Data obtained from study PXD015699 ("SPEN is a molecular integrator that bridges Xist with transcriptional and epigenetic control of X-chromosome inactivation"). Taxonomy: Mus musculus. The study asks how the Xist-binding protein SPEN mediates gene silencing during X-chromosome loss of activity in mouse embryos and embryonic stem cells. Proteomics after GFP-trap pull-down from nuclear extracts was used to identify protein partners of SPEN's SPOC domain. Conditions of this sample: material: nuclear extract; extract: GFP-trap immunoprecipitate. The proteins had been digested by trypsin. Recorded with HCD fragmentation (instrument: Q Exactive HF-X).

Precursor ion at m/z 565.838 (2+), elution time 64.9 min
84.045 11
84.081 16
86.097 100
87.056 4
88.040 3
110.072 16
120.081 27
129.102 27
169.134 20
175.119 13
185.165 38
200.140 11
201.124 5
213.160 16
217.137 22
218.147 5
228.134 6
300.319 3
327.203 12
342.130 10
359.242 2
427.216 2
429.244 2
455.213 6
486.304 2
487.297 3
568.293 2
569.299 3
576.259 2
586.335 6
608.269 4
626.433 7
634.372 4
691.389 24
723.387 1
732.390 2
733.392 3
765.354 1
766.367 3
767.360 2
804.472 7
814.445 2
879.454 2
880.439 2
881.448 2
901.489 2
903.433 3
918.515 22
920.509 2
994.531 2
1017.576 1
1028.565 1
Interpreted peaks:
175.119	y1 +R
359.242	y3 +AL
487.297	y4 +Q
634.372	y5 +F
691.389	y6 +G
804.472	y7 +L
918.515	y8 +N
1017.576	y9 +V
213.160	b2 +LV
327.203	b3 +N
901.489	y8-NH3
185.165	a2
200.140	int. NL-CO
228.134	int. NL
84.045	imm Q-NH3
86.097	imm L/I
87.056	imm N
120.081	imm F
Proposed peptide: LVNLGFQALR (confident, 99%)
Explained intensity: 62%
Bond coverage: 8 of 9
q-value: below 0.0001
Source protein: Achaete-scute homolog 2 (Ascl2, O35885)
Position in protein: 133-142
Taxon: Mus musculus
Precursor neutral mass: 1129.661 Da